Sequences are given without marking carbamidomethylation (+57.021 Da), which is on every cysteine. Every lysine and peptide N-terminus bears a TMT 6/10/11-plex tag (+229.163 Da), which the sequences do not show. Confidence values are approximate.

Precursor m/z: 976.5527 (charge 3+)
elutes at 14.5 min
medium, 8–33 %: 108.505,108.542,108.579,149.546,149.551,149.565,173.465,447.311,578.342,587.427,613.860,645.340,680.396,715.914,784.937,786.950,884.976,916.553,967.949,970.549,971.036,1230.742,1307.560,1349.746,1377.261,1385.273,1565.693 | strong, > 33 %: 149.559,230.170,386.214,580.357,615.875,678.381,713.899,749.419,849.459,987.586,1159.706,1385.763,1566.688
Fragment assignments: 230.17 is whole tag | 447.31 is y2 | 578.34 is b7++ | 580.36 is y6++ | 587.43 is b1 | 613.86 is b8++ | 615.88 is y7++ | 678.38 is b9++ | 680.40 is y8++ | 713.90 is b10++ | 715.91 is y9++ | 749.42 is b11++ | 784.94 is b12++ | 786.95 is y11++ | 849.46 is b13++ | 884.98 is b14++ | 916.55 is b4 | 970.55 is parent-H2O+++ | 971.04 is y15++ | 987.59 is b5 | 1159.71 is y6 | 1230.74 is y7
ID: KEEAAPAAEAAAEAPKEEAK
Assignment confidence: confident, 99%
PTMs: only the fixed ones; Neutral mass: 2926.636 Da

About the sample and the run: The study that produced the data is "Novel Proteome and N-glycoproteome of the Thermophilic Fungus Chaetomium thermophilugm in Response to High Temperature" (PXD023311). In terms of species, the sample is from Thermochaetoides thermophila. Sample details: strain: CGMCC 3.17990; material: mycelium; medium: CCM medium; time: 3 days growth; temperature: 30, 50 and 55 °C mixed in one TMT set; fraction: 5. The digest was prepared with trypsin. The measurements used Q Exactive Plus as the mass spectrometer and HCD for fragmentation.